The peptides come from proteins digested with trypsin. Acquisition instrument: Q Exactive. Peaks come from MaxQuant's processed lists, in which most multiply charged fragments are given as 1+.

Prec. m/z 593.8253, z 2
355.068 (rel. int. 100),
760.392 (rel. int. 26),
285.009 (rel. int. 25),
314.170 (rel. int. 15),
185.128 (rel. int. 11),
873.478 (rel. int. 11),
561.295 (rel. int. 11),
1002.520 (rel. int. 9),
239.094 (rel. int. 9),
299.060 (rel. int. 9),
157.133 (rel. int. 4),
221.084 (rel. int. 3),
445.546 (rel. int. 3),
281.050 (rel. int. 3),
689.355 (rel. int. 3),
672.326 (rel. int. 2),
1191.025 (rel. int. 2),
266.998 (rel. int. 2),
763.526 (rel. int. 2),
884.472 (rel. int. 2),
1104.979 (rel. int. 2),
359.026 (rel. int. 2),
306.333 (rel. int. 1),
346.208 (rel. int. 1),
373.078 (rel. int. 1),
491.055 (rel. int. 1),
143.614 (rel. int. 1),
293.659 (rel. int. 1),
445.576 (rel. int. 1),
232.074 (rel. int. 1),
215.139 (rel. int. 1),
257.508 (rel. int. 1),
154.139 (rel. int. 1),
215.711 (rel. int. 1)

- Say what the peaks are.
  157.133: a2 | 185.128: b2 | 314.170: b3 | 346.208: y3 | 561.295: y5 | 672.326: y6-NH3 | 689.355: y6 | 760.392: y7 | 873.478: y8 | 1002.520: y9

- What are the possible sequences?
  {"LAELAQSQAQK": "secure, 99%"}

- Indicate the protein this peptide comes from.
  Nuclear-pore anchor (NUA, A4GSN8), residues 86 to 96 (shared; other genes: 2).

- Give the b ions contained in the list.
  b2 and b3.